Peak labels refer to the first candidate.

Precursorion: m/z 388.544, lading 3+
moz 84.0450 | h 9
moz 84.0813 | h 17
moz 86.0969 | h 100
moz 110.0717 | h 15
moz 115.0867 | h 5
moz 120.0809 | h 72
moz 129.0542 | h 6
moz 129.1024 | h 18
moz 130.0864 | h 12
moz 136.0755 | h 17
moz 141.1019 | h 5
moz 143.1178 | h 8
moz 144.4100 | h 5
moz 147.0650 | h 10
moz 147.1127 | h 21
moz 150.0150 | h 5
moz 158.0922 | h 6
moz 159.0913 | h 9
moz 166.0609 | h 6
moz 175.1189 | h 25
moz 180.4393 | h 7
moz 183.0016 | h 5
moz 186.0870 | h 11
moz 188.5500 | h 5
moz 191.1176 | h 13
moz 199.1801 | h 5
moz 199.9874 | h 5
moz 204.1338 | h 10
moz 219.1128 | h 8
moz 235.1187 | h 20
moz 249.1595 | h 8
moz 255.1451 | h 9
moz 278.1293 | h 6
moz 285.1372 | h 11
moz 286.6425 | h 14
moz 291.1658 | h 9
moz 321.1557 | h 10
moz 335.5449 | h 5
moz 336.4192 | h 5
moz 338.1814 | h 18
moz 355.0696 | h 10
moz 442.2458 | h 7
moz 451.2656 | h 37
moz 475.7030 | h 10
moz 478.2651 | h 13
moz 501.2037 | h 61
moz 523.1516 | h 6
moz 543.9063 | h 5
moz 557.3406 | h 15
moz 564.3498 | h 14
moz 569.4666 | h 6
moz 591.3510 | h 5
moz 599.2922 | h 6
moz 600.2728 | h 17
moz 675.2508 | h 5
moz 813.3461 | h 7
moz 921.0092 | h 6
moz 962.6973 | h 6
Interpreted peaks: 86.0969: imm L/I, 136.0755: imm Y, 158.0922: y1-NH3+, 175.1189: y1+, 321.1557: y2-NH3+, 338.1814: y2+, 451.2656: y3+, 501.2037: b5+, 564.3498: y4+, 600.2728: b6+
Best hit: GGRDDVLLYR
How sure: very strong
Mods: none; Molecular formula: C50H82N16O16; Calculated mass: 1162.6095 Da; Intensity explained: 38%; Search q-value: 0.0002; Protein: 2'-deoxynucleoside 5'-phosphate N-hydrolase 1 (DNPH1, A0A671Y4A6); Protein positions: 24-33; Species: Sparus aurata; Measured neutral mass: 1162.610 Da

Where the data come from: The analysed material came from Sparus aurata. Sample conditions: material: liver; trial: overcrowding; time: 54 days. Proteins were proteolysed with trypsin. The spectra were recorded on Q Exactive.